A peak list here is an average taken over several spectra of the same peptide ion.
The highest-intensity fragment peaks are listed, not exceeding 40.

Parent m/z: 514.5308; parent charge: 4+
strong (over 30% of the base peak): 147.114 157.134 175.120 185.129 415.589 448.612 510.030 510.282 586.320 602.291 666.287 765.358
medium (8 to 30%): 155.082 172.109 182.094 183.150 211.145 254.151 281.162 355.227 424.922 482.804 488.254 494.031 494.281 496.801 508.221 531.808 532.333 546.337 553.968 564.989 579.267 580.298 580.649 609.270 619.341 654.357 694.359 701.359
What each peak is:
ion	m/z
a_2	172.11
y_1	175.12
b_2-18	182.09
b_3-18	281.16
y_9^2	488.25
y_4	508.22
parent-18^4	510.03
parent-17^4	510.28
b_10-18^2	531.81
y_15^3	553.97
y_16^3	586.32
y_6-64	602.29
y_5	609.27
y_17^3	619.34
PTLRAD internal	654.36
y_6	666.29
y_7-64	701.36
y_7	765.36
Best candidate: QAVPTLRADKPLVGTGM(ox)ER (confidence 99%)
Modifications: oxidation on M17
Share of listed intensity explained: 48%
Backbone bonds with an ion: 9 of 18
Source protein: DNA-directed RNA polymerase subunit beta (rpoB, P0A8V2)
Position in protein: 688-706

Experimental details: The sample material stems from Escherichia coli. The fragments were produced by HCD.